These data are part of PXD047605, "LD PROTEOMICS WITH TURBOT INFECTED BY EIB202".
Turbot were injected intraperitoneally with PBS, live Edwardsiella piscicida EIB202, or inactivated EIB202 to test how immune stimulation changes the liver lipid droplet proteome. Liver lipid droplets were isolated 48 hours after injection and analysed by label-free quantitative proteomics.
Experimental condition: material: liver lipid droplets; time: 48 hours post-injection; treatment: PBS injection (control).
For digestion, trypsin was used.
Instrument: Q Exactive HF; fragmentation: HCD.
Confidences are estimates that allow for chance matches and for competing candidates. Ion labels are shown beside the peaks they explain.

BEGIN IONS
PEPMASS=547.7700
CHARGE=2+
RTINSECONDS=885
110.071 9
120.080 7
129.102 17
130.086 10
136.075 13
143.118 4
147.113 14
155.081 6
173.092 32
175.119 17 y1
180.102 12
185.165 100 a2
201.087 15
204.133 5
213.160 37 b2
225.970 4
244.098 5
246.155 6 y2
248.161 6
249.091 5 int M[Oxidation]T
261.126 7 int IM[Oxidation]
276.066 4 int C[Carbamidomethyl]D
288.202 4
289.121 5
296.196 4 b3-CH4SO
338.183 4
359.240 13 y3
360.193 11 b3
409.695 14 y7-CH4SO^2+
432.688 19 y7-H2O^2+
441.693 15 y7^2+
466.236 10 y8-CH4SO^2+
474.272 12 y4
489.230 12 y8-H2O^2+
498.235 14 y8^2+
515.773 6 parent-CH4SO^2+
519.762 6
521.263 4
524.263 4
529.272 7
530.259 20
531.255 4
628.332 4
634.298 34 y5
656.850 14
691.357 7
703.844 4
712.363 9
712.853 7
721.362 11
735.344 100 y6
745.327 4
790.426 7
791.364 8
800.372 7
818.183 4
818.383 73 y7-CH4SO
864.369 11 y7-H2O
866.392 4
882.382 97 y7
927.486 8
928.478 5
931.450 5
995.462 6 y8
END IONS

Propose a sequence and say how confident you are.
VIM[Oxidation]TC[Carbamidomethyl]DLAR, probability 99%

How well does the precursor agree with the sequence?
Using the theoretical m/z of 547.7703, one obtains an error of -0.5 ppm.

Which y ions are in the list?
y1, y2, y3, y4, y5, y6, y7 and y8.

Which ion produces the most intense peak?
m/z 185.165 is labelled a2, which refers to the first 2 residues (VI), charge 1+, minus CO.

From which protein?
Putative homeobox and leucine zipper protein Homez (SMAX5B_005998, A0A2U9BLJ1), residues 253 to 261; the same sequence is also encoded elsewhere (other genes: 2).